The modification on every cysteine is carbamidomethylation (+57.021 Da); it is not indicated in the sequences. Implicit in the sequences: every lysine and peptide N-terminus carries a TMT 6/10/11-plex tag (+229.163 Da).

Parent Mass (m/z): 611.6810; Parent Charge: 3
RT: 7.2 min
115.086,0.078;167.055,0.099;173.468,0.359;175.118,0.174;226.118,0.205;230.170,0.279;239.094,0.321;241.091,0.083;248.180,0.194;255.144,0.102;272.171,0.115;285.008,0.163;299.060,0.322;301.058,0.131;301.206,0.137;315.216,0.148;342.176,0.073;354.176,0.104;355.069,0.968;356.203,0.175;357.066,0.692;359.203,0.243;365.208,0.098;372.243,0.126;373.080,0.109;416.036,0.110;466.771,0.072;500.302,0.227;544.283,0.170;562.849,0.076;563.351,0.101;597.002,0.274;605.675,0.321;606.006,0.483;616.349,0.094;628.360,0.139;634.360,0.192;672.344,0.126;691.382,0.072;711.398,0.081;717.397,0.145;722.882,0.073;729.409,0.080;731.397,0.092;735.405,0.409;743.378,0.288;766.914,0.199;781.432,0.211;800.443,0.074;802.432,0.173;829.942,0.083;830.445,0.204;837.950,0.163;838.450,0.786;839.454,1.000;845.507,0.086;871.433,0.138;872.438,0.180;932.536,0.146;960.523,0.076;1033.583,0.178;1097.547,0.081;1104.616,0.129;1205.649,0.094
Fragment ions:
175.118,y1
272.171,y2
315.216,y3 2+
845.507,y5
932.536,y6
466.771,y6 2+
1033.583,y7
1104.616,y8
731.397,y11 2+
766.914,y12 2+
301.206,b1
372.243,b2
500.302,b3
628.360,b4
729.409,b5
800.443,b6
781.432,b11 2+
255.144,y2-NH3
722.882,y11-NH3 2+
711.398,b5-H2O
605.675,precursor-H2O 3+
606.006,precursor-NH3 3+
230.170,cleaved tag
Assignment: AAQQTATSSEKPR - secure, 99%
Modifications: only the fixed ones; Molecular formula: C71[13C]8H135N21[15N]2O26; Precursor error: +2.9 ppm; Protein match: Succinate dehydrogenase [ubiquinone] iron-sulfur subunit, mitochondrial (CTHT_0054850, G0SBU7); Protein positions: 42-54; Species: Chaetomium thermophilum; Cleavage: one end was not made by the enzyme; Order taken from the database: S9-E10

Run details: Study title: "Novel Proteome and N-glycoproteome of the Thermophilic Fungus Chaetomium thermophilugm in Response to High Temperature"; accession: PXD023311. Material from Thermochaetoides thermophila was analysed. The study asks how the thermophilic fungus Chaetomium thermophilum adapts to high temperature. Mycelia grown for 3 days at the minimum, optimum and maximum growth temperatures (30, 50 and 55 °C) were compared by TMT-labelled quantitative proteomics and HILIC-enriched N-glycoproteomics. Experimental condition: strain: CGMCC 3.17990; material: mycelium; medium: CCM medium; time: 3 days growth; temperature: 30, 50 and 55 °C mixed in one TMT set; fraction: 4. The peptides come from proteins digested with trypsin. Instrument and fragmentation method: Q Exactive Plus, HCD.